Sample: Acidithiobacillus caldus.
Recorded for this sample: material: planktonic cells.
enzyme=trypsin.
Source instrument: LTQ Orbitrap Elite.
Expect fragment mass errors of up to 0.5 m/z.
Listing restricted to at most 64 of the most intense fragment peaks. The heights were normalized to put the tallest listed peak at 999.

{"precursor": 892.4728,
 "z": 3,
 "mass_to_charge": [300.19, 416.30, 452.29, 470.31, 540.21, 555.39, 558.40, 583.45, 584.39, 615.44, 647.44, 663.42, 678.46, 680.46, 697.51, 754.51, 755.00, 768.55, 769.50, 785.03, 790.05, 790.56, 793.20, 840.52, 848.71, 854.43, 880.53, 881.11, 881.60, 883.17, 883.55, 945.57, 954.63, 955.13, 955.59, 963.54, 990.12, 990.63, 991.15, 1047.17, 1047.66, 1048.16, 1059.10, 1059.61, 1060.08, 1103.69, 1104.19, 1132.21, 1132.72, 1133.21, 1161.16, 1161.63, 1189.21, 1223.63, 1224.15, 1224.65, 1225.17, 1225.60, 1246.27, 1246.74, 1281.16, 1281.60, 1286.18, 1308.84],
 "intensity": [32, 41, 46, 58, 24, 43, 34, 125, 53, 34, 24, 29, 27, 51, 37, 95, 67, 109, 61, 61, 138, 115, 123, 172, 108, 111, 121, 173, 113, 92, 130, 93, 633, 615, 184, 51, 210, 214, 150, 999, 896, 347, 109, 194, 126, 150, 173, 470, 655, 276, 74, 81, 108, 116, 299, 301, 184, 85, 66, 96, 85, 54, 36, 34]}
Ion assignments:
- y4, 416.30
- y14++, 754.51
- y15++ +A, 790.05
- y16++ +T, 840.52
- y18++ +ID, 954.63
- y19++ +A, 990.12
- y20++ +N, 1047.17
- y21++ +I, 1103.69
- y22++ +G, 1132.21
- y24++ +DL, 1246.27
- b3 +ALD, 300.19
- b5 +LG, 470.31
- b6 +I, 583.45
- b8 +NA, 768.55
- y18-H2O++, 945.57
- b5-H2O, 452.29
- b7-NH3, 680.46
- b16++ or y23+++, 793.20
- b6 iso1, 584.39
- b8 iso1, 769.50
Peptide: ALDLGINAIDTAPVYGFGRAEDIVGK 90%
PTMs: none | Monoisotopic mass: 2674.3966 Da | Precursor mass error: -0.0 ppm | Explained intensity: 35% | Backbone bonds with an ion: 11 of 25 | Protein match: General stress protein (BAE27_04910, A0A1E7YVP4) | Taxon: Acidithiobacillus caldus